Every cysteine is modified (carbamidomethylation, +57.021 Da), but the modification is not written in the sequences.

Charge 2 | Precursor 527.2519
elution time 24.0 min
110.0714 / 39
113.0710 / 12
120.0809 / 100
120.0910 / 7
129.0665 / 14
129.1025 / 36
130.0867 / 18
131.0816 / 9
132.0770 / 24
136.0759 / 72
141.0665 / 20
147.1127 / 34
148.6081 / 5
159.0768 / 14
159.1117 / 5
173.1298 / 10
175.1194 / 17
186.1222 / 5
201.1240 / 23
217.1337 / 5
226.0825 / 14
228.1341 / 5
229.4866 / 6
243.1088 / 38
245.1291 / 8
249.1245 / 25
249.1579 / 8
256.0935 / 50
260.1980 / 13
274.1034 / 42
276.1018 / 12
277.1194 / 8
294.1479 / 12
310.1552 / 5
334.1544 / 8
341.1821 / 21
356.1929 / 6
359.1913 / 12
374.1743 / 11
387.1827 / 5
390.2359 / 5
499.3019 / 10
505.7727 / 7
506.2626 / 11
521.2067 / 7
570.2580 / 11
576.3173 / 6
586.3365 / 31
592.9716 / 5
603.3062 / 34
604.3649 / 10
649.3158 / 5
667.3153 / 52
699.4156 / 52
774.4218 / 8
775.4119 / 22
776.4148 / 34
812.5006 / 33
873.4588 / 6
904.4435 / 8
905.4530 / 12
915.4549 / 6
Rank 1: GTDIPFEM[Oxidation]K - confident
Modified residues: oxidation on M8 | Chemical formula: C46H72N10O16S | Error: +4.2 ppm | Bond coverage: 6 of 8 | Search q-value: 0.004 | Observed mass: 1052.489 Da
Peak labels:
120.0809	immonium F
667.3153	y(5)+
256.0935	b(3)-H2O+
274.1034	b(3)+
129.1025	y(1)-H2O+
147.1127	y(1)+
141.0665	b(2)-H2O+
130.0867	y(1)-NH3+
159.0768	b(2)+
359.1913	a(4)+
294.1479	y(2)+
570.2580	y(4)+
506.2626	y(4)-CH4SO+
131.0816	a(2)+
334.1544	y(5)++
277.1194	y(2)-NH3+
521.2067	internal PFEM[Oxidation]
387.1827	b(4)+
Probable co-eluting peptide: NQILSPINR, 2+, precursor 527.81. Ions: y(1)+ 175.1194, b(2)+ 243.1088, b(3)+ 356.1929, y(4)+ 499.3019, y(6)+ 699.4156, y(7)+ 812.5006

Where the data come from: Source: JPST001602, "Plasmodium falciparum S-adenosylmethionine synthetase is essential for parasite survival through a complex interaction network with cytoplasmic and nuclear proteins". Experimental condition: organism: Plasmodium falciparum; strain: NF54; extract: streptavidin pull-down of biotinylated proteins; method: nanoLC-MS/MS Orbitrap Exploris 480 DDA positive mode. Digestion: trypsin. Ion dissociation was performed by HCD.